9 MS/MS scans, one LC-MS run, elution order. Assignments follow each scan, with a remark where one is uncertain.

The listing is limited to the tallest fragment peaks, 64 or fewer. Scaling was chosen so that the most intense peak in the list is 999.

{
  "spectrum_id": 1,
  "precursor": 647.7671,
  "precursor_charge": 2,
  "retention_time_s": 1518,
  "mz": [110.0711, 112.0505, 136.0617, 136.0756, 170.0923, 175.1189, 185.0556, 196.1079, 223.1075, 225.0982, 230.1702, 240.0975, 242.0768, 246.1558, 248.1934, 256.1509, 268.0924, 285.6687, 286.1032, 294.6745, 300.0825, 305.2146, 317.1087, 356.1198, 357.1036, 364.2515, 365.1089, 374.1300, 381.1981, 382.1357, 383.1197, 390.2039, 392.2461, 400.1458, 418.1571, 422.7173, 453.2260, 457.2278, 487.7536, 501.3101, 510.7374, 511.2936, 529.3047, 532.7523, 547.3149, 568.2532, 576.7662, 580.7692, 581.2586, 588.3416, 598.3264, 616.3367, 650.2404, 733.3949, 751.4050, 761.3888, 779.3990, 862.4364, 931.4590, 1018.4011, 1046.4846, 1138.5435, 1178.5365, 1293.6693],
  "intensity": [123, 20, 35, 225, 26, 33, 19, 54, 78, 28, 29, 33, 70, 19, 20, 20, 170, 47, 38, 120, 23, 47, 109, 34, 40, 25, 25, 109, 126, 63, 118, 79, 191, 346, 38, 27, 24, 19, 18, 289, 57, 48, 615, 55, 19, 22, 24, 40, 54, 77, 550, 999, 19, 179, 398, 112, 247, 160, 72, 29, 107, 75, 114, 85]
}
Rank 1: [+304.2071]-SHSYTS[+79.9663]DN
Estimated confidence: likely, 65%
Next best: [+304.2071]-SHSYT[+79.9663]SDN (long shot, 30%)
Too few site-determining ions to place the modification firmly.
Peaks accounted for (best match): 616.3367 -> b(3), 529.3047 -> b(2), 598.3264 -> b(3)-18, 751.4050 -> a(4), 501.3101 -> a(2), 779.3990 -> b(4), 136.0756 -> imm(Y), 392.2461 -> b(1), 862.4364 -> b(5)-18, 381.1981 -> b(4)-18^2+, 110.0711 -> imm(H), 761.3888 -> b(4)-18, 317.1087 -> y(3)-98, 390.2039 -> b(4)^2+, 588.3416 -> a(3), 532.7523 -> b(7)-98^2+, 511.2936 -> b(2)-18, 305.2146 -> intact tag, 418.1571 -> y(4)-98, 225.0982 -> internal-HS, 364.2515 -> a(1)

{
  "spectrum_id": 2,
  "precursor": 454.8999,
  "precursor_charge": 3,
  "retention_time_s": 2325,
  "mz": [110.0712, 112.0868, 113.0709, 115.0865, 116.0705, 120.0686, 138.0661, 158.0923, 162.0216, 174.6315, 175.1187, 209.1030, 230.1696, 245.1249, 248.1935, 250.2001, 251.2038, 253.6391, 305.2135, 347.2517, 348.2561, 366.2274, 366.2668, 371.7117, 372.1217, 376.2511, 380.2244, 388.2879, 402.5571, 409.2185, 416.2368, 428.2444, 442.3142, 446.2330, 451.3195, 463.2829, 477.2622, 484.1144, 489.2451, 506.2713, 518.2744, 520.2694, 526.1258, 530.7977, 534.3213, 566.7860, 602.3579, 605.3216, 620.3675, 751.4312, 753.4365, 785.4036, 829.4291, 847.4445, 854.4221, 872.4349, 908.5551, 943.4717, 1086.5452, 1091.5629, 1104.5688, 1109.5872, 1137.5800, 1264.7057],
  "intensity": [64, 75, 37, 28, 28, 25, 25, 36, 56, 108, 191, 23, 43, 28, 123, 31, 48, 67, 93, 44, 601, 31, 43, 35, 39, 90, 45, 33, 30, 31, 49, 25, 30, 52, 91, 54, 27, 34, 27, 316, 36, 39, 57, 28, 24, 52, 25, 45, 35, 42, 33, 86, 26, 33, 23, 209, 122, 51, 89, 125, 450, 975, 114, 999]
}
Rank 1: [+304.2071]-ASAS[+79.9663]RPFSR
Estimated confidence: near certain, 99%
Calculated mass: 1361.6778 Da
Peaks accounted for: 348.2561 -> a(1), 506.2713 -> y(4), 175.1187 -> y(1), 305.2135 -> intact tag, 376.2511 -> b(1), 112.0868 -> imm(R-17), 253.6391 -> y(4)^2+, 463.2829 -> b(2), 380.2244 -> b(5)-98^2+, 158.0923 -> y(1)-17, 409.2185 -> y(3), 245.1249 -> y(2)-17, 489.2451 -> y(4)-17, 534.3213 -> b(3)

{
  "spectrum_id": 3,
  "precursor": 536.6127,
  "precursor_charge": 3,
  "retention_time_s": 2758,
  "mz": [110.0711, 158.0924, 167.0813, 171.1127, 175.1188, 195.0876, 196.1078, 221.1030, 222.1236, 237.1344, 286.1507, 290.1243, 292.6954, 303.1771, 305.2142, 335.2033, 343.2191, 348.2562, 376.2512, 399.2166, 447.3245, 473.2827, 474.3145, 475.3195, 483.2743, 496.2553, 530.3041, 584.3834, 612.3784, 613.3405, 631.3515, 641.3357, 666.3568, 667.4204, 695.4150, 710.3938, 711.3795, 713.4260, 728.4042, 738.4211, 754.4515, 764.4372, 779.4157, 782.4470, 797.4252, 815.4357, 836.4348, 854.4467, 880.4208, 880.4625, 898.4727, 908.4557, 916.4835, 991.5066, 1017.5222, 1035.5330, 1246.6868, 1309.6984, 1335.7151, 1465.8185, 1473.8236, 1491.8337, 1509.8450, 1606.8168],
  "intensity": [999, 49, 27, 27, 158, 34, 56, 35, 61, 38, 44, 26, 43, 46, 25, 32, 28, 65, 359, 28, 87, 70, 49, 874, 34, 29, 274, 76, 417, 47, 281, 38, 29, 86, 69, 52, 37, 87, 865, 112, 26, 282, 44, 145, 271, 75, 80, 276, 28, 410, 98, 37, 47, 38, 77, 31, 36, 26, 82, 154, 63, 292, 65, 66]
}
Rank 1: [+304.2071]-AVHTS[+79.9663]PTGGLGAR
Estimated confidence: near certain, 99%
Calculated mass: 1606.8153 Da
Peaks accounted for: 110.0711 -> imm(H), 475.3195 -> b(2), 728.4042 -> y(8), 612.3784 -> b(3), 376.2512 -> b(1), 631.3515 -> y(7), 530.3041 -> y(6), 797.4252 -> y(9)-98, 175.1188 -> y(1), 782.4470 -> b(5)-98, 898.4727 -> y(10)-98, 447.3245 -> a(2), 713.4260 -> b(4), 584.3834 -> a(3), 473.2827 -> y(5), 695.4150 -> b(4)-18, 348.2562 -> a(1), 710.3938 -> y(8)-18, 158.0924 -> y(1)-17, 613.3405 -> y(7)-18, 303.1771 -> y(3), 286.1507 -> y(3)-17, 237.1344 -> internal-VH, 711.3795 -> y(8)-17, 1035.5330 -> y(11)-98, 880.4208 -> b(5), 399.2166 -> y(9)-98^2+, 171.1127 -> internal-GL, 305.2142 -> intact tag

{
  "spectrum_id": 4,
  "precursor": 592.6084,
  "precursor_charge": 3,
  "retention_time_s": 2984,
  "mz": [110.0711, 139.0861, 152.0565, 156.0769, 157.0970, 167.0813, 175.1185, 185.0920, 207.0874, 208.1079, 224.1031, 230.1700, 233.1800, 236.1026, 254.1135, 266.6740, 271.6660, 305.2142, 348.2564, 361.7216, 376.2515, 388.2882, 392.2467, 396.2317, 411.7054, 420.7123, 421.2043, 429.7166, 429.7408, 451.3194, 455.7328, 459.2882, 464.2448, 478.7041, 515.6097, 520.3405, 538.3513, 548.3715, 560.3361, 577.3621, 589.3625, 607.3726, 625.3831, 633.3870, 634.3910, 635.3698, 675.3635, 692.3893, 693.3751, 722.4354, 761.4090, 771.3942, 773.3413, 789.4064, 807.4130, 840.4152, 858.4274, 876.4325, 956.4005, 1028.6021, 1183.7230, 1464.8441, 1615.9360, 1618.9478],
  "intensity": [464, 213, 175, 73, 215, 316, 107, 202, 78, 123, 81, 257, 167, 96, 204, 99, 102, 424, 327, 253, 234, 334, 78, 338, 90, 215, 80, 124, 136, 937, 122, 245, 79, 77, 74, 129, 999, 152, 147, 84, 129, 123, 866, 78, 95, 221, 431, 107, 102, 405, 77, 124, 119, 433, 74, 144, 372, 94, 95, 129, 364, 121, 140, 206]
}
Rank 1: [+304.2071]-AT[+79.9663]TDNS[+79.9663]PSSK[+304.2071]
Estimated confidence: likely, 70%
Next best: [+304.2071]-ATT[+79.9663]DNS[+79.9663]PSSK[+304.2071] (long shot, 30%)
Too few site-determining ions to place the modification firmly.
Peaks accounted for (best match): 538.3513 -> y(2), 451.3194 -> y(1), 625.3831 -> y(3), 789.4064 -> b(5)-98, 675.3635 -> b(4)-98, 305.2142 -> intact tag, 722.4354 -> y(4), 396.2317 -> y(5)-98^2+, 348.2564 -> a(1), 167.0813 -> internal-PS-18, 361.7216 -> y(4)^2+, 459.2882 -> b(2)-98, 376.2515 -> b(1), 157.0970 -> internal-PS-28, 185.0920 -> internal-PS, 560.3361 -> b(3)-98, 520.3405 -> y(2)-18, 607.3726 -> y(3)-18, 773.3413 -> b(4), 956.4005 -> b(6)-98

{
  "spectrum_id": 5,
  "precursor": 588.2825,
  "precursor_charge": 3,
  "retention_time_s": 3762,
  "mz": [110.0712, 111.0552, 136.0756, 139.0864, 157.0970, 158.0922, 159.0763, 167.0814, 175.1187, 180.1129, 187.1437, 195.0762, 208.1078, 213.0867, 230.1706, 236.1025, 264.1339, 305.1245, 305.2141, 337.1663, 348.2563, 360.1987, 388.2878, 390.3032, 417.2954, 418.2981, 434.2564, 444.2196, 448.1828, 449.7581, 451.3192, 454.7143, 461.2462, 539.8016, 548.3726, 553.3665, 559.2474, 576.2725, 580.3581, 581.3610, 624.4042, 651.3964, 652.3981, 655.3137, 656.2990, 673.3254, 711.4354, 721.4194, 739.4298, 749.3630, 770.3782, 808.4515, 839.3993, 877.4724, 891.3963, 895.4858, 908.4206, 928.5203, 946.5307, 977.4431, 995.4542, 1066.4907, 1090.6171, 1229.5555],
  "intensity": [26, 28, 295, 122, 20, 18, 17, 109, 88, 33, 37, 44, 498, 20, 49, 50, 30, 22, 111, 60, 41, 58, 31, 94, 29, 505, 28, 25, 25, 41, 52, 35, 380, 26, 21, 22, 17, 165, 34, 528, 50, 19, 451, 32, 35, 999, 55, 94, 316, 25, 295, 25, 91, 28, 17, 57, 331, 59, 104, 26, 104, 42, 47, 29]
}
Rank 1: [+304.2071]-IYASSS[+79.9663]PPDTGQR
Estimated confidence: very likely, 95%
Calculated mass: 1761.8259 Da
Peaks accounted for: 673.3254 -> y(6), 581.3610 -> b(2), 418.2981 -> b(1), 652.3981 -> b(3), 461.2462 -> y(4), 739.4298 -> b(4), 770.3782 -> y(7), 136.0756 -> imm(Y), 576.2725 -> y(5), 305.2141 -> intact tag, 390.3032 -> a(1), 721.4194 -> b(4)-18, 839.3993 -> y(8)-98, 175.1187 -> y(1), 337.1663 -> y(6)^2+, 360.1987 -> y(3), 895.4858 -> b(6)-98, 711.4354 -> a(4), 624.4042 -> a(3), 656.2990 -> y(6)-17, 655.3137 -> y(6)-18, 444.2196 -> y(4)-17, 808.4515 -> b(5)-18, 553.3665 -> a(2), 213.0867 -> internal-PD, 158.0922 -> y(1)-17, 159.0763 -> internal-AS, 559.2474 -> y(5)-17

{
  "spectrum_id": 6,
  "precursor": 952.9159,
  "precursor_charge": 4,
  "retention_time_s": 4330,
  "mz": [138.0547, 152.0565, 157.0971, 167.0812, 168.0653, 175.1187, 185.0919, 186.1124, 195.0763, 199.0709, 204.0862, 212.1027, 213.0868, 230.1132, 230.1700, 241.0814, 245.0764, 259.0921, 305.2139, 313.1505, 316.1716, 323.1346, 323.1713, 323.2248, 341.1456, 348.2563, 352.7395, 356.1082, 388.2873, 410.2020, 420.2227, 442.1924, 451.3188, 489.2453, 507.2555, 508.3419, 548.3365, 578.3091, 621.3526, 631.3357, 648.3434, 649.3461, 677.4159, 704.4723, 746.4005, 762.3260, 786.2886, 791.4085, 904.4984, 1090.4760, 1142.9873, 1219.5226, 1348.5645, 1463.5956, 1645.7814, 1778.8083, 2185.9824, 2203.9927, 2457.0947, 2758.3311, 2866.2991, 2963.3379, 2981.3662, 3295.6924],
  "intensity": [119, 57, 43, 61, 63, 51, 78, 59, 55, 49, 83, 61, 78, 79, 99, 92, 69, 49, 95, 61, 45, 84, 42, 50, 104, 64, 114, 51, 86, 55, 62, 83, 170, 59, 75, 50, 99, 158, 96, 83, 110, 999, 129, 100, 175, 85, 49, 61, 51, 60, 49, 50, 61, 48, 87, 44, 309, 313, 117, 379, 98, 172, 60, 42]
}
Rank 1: no reliable match

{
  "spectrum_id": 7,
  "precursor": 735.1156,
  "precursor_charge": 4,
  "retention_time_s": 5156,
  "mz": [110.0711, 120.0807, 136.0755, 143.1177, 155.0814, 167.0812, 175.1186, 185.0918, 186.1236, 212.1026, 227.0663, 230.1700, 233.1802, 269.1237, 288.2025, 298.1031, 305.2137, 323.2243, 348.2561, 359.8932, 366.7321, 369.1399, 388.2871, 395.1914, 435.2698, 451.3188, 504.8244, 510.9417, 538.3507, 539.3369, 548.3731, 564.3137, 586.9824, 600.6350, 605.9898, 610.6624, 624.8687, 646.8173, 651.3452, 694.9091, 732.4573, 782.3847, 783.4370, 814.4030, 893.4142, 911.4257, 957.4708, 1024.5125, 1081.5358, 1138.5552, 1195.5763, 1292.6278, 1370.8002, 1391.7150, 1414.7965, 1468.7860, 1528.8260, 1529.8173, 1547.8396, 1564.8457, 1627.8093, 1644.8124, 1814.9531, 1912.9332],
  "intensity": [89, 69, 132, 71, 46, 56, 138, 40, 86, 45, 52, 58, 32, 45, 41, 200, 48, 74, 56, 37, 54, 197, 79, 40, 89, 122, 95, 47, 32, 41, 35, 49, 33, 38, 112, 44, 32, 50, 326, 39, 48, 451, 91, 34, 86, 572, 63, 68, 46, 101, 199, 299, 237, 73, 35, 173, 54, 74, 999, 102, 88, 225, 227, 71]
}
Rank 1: [+304.2071]-RK[+304.2071]DS[+79.9663]NGPSDPGGGIEMSEFIR
Estimated confidence: near certain, 99%
Calculated mass: 2936.4349 Da
Peaks accounted for: 1547.8396 -> b(9)-98, 911.4257 -> y(7), 782.3847 -> y(6), 651.3452 -> y(5), 1292.6278 -> y(12), 1195.5763 -> y(11), 175.1186 -> y(1), 1138.5552 -> y(10), 504.8244 -> b(3)^2+, 435.2698 -> y(3), 1627.8093 -> b(9)-18, 893.4142 -> y(7)-18, 120.0807 -> imm(F), 1024.5125 -> y(8), 957.4708 -> b(13)^2+, 167.0812 -> internal-PS-18, 646.8173 -> y(12)^2+, 564.3137 -> y(4), 305.2137 -> intact tag, 155.0814 -> internal-GP, 1081.5358 -> y(9), 212.1026 -> internal-PGG, 269.1237 -> internal-NGP, 539.3369 -> b(4)-98^2+, 288.2025 -> y(2), 185.0918 -> internal-PS, 600.6350 -> b(11)^3+, 814.4030 -> b(9)-18^2+, 624.8687 -> b(6)-98^2+

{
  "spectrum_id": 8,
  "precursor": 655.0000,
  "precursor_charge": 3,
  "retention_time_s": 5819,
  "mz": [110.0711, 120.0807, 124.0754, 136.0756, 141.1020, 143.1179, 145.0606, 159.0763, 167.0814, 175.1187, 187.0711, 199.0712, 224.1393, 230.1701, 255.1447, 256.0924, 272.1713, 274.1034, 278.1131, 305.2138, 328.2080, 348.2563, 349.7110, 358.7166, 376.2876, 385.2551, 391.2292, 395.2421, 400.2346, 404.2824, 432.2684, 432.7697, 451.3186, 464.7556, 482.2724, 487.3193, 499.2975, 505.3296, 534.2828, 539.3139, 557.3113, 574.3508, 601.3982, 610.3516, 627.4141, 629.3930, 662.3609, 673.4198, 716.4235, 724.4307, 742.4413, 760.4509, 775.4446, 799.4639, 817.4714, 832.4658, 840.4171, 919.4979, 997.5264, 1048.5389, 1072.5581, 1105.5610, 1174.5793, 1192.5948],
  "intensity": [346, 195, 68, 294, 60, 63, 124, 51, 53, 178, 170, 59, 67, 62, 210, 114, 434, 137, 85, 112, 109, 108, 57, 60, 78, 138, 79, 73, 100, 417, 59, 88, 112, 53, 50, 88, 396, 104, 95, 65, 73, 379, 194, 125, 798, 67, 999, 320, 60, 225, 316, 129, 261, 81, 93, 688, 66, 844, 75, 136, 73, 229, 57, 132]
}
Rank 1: [+304.2071]-VTS[+79.9663]VSGESGLYNLPR
Estimated confidence: very likely, 95%
Calculated mass: 1961.9784 Da
Peaks accounted for: 662.3609 -> y(5), 919.4979 -> y(8), 832.4658 -> y(7), 272.1713 -> y(2), 404.2824 -> b(1), 499.2975 -> y(4), 574.3508 -> b(3)-98, 673.4198 -> b(4)-98, 136.0756 -> imm(Y), 775.4446 -> y(6), 1105.5610 -> y(10), 255.1447 -> y(2)-17, 175.1187 -> y(1), 187.0711 -> internal-GE, 385.2551 -> y(3), 274.1034 -> internal-SGE, 1048.5389 -> y(9), 1192.5948 -> y(11), 760.4509 -> b(5)-98, 145.0606 -> internal-SG, 256.0924 -> internal-SGE-18, 305.2138 -> intact tag, 505.3296 -> b(2), 817.4714 -> b(6)-98, 487.3193 -> b(2)-18, 278.1131 -> internal-YN, 376.2876 -> a(1), 840.4171 -> b(5)-18, 1174.5793 -> y(11)-18, 159.0763 -> internal-GE-28, 482.2724 -> y(4)-17

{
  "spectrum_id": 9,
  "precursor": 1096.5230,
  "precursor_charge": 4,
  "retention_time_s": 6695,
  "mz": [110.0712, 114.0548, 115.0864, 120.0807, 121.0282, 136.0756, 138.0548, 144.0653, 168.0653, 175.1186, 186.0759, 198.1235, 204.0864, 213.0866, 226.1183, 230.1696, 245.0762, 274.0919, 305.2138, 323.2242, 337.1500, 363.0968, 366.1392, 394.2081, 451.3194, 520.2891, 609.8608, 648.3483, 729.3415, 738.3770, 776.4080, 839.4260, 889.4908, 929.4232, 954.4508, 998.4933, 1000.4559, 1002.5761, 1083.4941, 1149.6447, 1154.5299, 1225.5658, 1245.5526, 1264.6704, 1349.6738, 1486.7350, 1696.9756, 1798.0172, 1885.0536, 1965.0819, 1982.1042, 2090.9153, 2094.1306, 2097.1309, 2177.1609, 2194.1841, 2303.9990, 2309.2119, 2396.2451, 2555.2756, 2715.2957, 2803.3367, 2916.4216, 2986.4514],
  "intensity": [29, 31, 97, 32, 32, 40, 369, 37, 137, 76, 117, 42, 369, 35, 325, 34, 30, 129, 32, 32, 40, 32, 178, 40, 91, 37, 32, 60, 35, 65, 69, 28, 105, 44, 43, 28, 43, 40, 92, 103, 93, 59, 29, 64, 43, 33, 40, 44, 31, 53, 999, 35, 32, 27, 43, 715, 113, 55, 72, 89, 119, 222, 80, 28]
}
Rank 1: [+42.0106]-AEPQPASSGLTDEAALSC[+57.0215]C[+57.0215]SDPDPSTK[+304.2071]DFLLQQTMLR
Estimated confidence: near certain, 99%
Calculated mass: 4382.0677 Da
Peaks accounted for: 1982.1042 -> y(14), 2194.1841 -> y(16), 226.1183 -> internal-PQ, 2803.3367 -> y(21), 889.4908 -> y(7), 1149.6447 -> y(9), 2916.4216 -> y(22), 175.1186 -> y(1), 2396.2451 -> y(18), 776.4080 -> y(6), 1264.6704 -> y(10), 648.3483 -> y(5), 2309.2119 -> y(17), 1965.0819 -> y(14)-17, 1798.0172 -> y(12), 2177.1609 -> y(16)-17, 198.1235 -> internal-PQ-28, 394.2081 -> internal-PQPA, 1002.5761 -> y(8), 1696.9756 -> y(11), 520.2891 -> y(4), 213.0866 -> internal-DP, 305.2138 -> intact tag, 120.0807 -> imm(F), 363.0968 -> internal-C[+57.0215]SD, 114.0548 -> b(1), 1885.0536 -> y(13), 245.0762 -> internal-DE, 2097.1309 -> y(15)

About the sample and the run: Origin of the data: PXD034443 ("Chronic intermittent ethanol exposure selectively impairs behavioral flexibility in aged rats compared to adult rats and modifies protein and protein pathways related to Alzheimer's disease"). This sample is of Rattus norvegicus origin. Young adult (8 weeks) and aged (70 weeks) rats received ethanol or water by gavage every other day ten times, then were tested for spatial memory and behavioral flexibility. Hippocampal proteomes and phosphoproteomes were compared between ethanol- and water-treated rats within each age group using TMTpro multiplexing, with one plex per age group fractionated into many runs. Sample conditions: material: hippocampus; time: aged (70 weeks old at start); extract: phosphopeptide enrichment; tmt mix: ethanol gavage and water gavage rats; fraction: 11. Protein cleavage by trypsin. What were the spectra measured on? Q Exactive HF.